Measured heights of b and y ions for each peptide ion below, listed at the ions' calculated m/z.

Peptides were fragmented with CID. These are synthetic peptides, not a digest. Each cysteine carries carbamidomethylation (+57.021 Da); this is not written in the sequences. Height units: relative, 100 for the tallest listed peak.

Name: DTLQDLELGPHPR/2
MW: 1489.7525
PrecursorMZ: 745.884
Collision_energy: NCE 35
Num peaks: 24
272.172 26 y2+
330.166 4 b3+
409.231 3 y3+
458.225 5 b4+
459.761 3 y8++
506.283 34 y4+
517.275 3 y9++
563.305 100 y5+
573.251 18 b5+
581.304 14 y10++
637.846 35 y11++
676.389 67 y6+
686.336 9 b6+
688.370 50 y12++
805.432 47 y7+
815.378 18 b7+
918.516 49 y8+
928.462 13 b8+
985.484 7 b9+
1033.542 50 y9+
1161.601 19 y10+
1219.595 36 b11+
1274.685 2 y11+
1316.648 2 b12+

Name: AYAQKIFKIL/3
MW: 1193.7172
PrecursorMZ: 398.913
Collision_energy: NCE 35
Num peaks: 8
235.108 9 b2+
317.220 1 y5++
338.195 1 b6++
381.268 3 y6++
445.297 3 y7++
480.816 100 y8++
520.349 3 y4+
562.298 7 b5+

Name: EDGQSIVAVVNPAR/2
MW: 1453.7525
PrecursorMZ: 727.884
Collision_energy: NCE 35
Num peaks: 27
245.077 2 b2+
246.156 3 y2+
302.098 2 b3+
343.209 30 y3+
413.251 2 y8++
430.157 7 b4+
457.252 84 y4+
469.793 5 y9++
513.309 9 y10++
517.189 5 b5+
556.320 72 y5+
577.338 8 y11++
630.273 28 b6+
655.389 61 y6+
663.362 18 y13++
800.378 17 b8+
825.494 100 y8+
899.447 31 b9+
938.578 18 y9+
998.515 28 b10+
1025.610 27 y10+
1112.558 20 b11+
1153.669 2 y11+
1209.611 5 b12+
1210.690 8 y12+
1280.648 6 b13+
1325.717 5 y13+

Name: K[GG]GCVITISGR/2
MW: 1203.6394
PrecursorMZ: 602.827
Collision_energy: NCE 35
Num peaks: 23
175.119 2 y1+
232.140 9 y2+
300.167 15 b2+
319.172 56 y3+
387.202 1 b6++
432.257 30 y4+
443.744 2 b7++
453.247 1 y8++
460.197 16 b3+
481.758 2 y9++
487.260 3 b8++
515.771 2 b9++
533.304 100 y5+
559.266 42 b4+
646.388 64 y6+
672.350 62 b5+
745.457 32 y7+
773.397 21 b6+
886.482 43 b7+
905.487 34 y8+
962.509 17 y9+
973.514 8 b8+
1030.535 3 b9+

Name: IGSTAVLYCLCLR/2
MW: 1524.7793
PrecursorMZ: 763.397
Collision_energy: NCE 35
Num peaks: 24
288.203 4 y2+
359.193 2 b4+
430.230 6 b5+
448.234 26 y3+
499.252 2 y7++
529.298 18 b6+
548.786 2 y8++
561.318 16 y4+
584.304 2 y9++
634.828 3 y10++
642.382 19 b7+
678.344 3 y11++
706.855 3 y12++
721.348 57 y5+
805.445 8 b8+
884.412 100 y6+
965.476 6 b9+
997.496 90 y7+
1078.560 8 b10+
1096.564 40 y8+
1167.601 9 y9+
1238.591 4 b11+
1268.649 1 y10+
1351.675 6 b12+

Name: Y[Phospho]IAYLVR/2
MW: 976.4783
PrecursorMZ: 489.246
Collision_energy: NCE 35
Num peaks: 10
175.119 15 y1+
274.187 28 y2+
357.121 40 b2+
387.271 49 y3+
428.158 34 b3+
550.335 42 y4+
591.221 31 b4+
621.372 100 y5+
704.305 26 b5+
803.374 37 b6+

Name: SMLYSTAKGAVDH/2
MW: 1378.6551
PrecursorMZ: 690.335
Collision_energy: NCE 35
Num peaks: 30
219.080 15 b2+
271.104 20 y2+
313.666 3 y6++
332.164 24 b3+
370.172 10 y3+
399.709 2 y8++
441.209 6 y4+
443.225 7 y9++
470.234 4 b9++
495.227 10 b4+
498.231 45 y5+
524.757 72 y10++
555.287 5 b11++
581.299 100 y11++
582.259 27 b5+
612.800 10 b12++
626.326 33 y6+
646.819 17 y12++
683.307 3 b6+
697.363 11 y7+
754.344 7 b7+
798.410 36 y8+
882.439 5 b8+
885.442 79 y9+
939.460 10 b9+
1010.498 17 b10+
1048.506 48 y10+
1109.566 30 b11+
1161.590 17 y11+
1224.593 80 b12+

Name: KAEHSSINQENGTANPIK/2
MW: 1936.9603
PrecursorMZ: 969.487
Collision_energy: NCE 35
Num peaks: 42
329.182 7 b3+
357.250 56 y3+
466.241 28 b4+
471.293 14 y4+
472.246 4 y9++
498.249 2 b9++
536.275 14 y10++
542.330 7 y5+
553.273 11 b5+
593.297 2 y11++
640.305 5 b6+
643.377 14 y6+
648.302 4 b12++
649.839 2 y12++
693.355 2 y13++
698.826 2 b13++
700.399 35 y7+
734.345 4 b14++
736.871 9 y14++
753.389 37 b7+
791.366 26 b15++
805.400 72 y15++
814.442 46 y8+
839.893 18 b16++
867.432 30 b8+
869.921 35 y16++
896.435 100 b17++
905.440 96 y17++
943.484 49 y9+
995.490 19 b9+
1071.543 25 y10+
1124.533 42 b10+
1185.586 84 y11+
1238.576 23 b11+
1295.597 4 b12+
1298.670 16 y12+
1385.702 58 y13+
1396.645 11 b13+
1467.682 14 b14+
1472.734 35 y14+
1581.725 47 b15+
1609.793 11 y15+

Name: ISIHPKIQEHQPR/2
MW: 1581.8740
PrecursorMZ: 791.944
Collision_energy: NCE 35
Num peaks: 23
272.172 4 y2+
400.230 2 y3+
451.266 16 b4+
518.288 3 y8++
537.289 15 y4+
548.319 2 b5+
566.815 22 y9++
635.344 23 y10++
656.362 2 b11++
666.332 5 y5+
676.414 2 b6+
691.886 10 y11++
704.888 3 b12++
735.402 18 y12++
907.474 9 y7+
917.557 2 b8+
1035.569 8 y8+
1046.599 8 b9+
1132.622 100 y9+
1183.658 3 b10+
1269.681 3 y10+
1311.717 8 b11+
1408.770 2 b12+

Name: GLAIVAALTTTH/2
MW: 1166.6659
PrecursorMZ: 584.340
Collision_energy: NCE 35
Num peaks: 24
171.113 1 b2+
242.150 12 b3+
257.124 7 y2+
322.174 2 y6++
355.234 22 b4+
358.172 48 y3+
407.227 3 y8++
454.302 39 b5+
459.220 100 y4+
463.769 6 y9++
499.287 11 y10++
525.340 48 b6+
555.830 54 y11++
572.304 41 y5+
596.377 26 b7+
643.341 48 y6+
709.461 91 b8+
714.378 54 y7+
810.508 54 b9+
813.446 57 y8+
911.556 5 b10+
926.531 9 y9+
997.568 7 y10+
1012.604 2 b11+

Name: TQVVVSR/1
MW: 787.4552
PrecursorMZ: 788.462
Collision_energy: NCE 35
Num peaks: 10
230.114 35 b2+
262.151 9 y2+
329.182 100 b3+
361.219 6 y3+
428.250 77 b4+
460.288 12 y4+
527.319 36 b5+
559.356 27 y5+
614.351 13 b6+
687.415 10 y6+

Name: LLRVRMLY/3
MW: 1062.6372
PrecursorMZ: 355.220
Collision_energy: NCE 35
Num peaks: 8
182.081 21 y1+
227.175 2 b2+
295.165 3 y2+
319.727 4 b5++
385.247 8 b6++
419.242 11 y6++
441.789 100 b7++
475.784 25 y7++

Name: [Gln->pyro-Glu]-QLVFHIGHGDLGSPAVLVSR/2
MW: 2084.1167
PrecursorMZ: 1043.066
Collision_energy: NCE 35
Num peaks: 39
361.219 2 y3+
471.260 1 b4+
474.303 9 y4+
573.372 3 y5+
608.319 62 b5+
644.409 1 y6+
654.357 2 y13++
672.838 1 b13++
682.868 1 y14++
721.403 33 b6+
739.410 3 y15++
741.462 24 y7+
756.883 6 b15++
778.425 19 b7+
806.418 6 b16++
807.939 36 y16++
828.494 7 y8+
862.960 3 b17++
881.473 24 y17++
885.515 22 y9+
912.494 2 b18++
915.484 20 b8+
931.008 5 y18++
972.505 6 b9+
998.599 68 y10+
1087.532 36 b10+
1113.626 11 y11+
1170.648 48 y12+
1200.616 10 b11+
1257.637 5 b12+
1307.707 27 y13+
1344.670 5 b13+
1364.728 100 y14+
1477.812 28 y15+
1512.759 2 b15+
1611.828 6 b16+
1614.871 2 y16+
1724.912 3 b17+
1823.980 3 b18+